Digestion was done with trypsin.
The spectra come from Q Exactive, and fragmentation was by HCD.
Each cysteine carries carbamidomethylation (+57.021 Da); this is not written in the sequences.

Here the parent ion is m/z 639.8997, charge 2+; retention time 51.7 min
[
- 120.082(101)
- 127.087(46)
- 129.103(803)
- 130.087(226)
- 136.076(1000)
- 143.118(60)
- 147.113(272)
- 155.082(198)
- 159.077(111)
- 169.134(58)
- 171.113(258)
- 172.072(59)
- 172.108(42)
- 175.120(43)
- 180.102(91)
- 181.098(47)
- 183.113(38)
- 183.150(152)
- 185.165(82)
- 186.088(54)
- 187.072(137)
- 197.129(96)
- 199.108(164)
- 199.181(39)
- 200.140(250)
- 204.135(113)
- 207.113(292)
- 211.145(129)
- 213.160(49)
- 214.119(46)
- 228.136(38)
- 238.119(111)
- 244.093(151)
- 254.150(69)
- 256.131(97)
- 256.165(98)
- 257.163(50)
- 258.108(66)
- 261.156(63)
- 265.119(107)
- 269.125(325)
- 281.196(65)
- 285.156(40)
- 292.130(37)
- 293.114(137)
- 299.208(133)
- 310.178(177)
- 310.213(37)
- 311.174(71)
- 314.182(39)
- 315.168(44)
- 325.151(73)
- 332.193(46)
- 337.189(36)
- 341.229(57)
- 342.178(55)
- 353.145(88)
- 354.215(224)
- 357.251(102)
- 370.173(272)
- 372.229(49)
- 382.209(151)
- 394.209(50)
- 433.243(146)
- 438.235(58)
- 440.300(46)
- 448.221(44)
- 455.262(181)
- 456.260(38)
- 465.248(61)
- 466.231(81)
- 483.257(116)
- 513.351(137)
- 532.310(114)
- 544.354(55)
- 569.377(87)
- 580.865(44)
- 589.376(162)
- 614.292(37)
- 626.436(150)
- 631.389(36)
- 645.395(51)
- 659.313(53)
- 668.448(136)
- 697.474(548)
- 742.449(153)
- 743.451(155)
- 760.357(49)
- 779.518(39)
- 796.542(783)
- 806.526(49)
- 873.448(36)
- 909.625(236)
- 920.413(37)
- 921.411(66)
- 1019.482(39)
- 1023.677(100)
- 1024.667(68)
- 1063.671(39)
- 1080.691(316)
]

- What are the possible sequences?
  TPGNIVAIRPLK
Match probability: 0.99

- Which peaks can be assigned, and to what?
  147.11 = y1, 357.25 = y3, 513.35 = y4, 626.44 = y5, 697.47 = y6, 796.54 = y7, 909.63 = y8, 1023.68 = y9, 1080.69 = y10, 589.38 = y11^2+, 199.11 = b2, 256.13 = b3, 370.17 = b4, 483.26 = b5, 129.10 = y1-H2O, 130.09 = y1-NH3, 779.52 = y7-NH3, 1063.67 = y10-NH3, 580.87 = y11-NH3^2+, 181.10 = b2-H2O, 238.12 = b3-H2O, 353.15 = b4-NH3, 465.25 = b5-H2O, 466.23 = b5-NH3, 171.11 = a2, 228.14 = a3, 342.18 = a4, 455.26 = a5, 631.39 = precursor-NH3^2+, 269.13 = internal PGN, 285.16 = internal GNI, 341.23 = internal AIR, 382.21 = internal PGNI, 440.30 = internal VAIR
Further peaks fit a co-eluting peptide: AKVPGVGTSCTNPLVTQGK (3+, m/z 638.68): 200.14 = b2, 204.14 = y2, 299.21 = b3, 332.19 = y3, 433.24 = y4, 532.31 = y5, 645.40 = y6, 742.45 = y7